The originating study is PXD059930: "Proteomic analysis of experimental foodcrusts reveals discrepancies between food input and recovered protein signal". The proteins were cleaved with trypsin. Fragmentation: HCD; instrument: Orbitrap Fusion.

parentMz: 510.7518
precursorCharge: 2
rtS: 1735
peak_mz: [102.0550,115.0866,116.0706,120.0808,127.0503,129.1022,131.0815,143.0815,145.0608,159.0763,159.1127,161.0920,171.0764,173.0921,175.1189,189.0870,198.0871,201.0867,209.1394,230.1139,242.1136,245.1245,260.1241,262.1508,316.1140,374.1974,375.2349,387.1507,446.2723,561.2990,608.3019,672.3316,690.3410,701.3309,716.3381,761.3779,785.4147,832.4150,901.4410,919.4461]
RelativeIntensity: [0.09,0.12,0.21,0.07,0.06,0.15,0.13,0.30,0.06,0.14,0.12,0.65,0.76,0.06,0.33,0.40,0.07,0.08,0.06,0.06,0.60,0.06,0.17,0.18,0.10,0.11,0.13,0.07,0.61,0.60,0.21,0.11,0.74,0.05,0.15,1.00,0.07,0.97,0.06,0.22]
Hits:
#1 TSAAEDALSR (secure, 99%)
Molecular formula: C40H69N13O18; Calculated mass: 1019.4884 Da; Precursor mass error: +0.7 ppm; Share of listed intensity explained: 86%; Backbone bonds with an ion: 9 of 9; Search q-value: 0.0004; Protein match: Pectinesterase (BVRB_1g020730, A0A0J8BEJ9); Order not fixed by the main ion series: none
Matched peaks:
175.1189: y1
262.1508: y2
375.2349: y3
446.2723: y4
561.2990: y5
690.3410: y6
761.3779: y7
832.4150: y8
919.4461: y9
189.0870: b2
260.1241: b3
245.1245: y2-NH3
672.3316: y6-H2O
901.4410: y9-H2O
171.0764: b2-H2O
242.1136: b3-H2O
161.0920: a2
115.0866: internal AA-CO
131.0815: internal SA-CO
143.0815: internal AA
159.0763: internal SA
173.0921: internal AE-CO
201.0867: internal AE
230.1139: internal SAA
316.1140: internal AED
387.1507: internal AAED
102.0550: imm E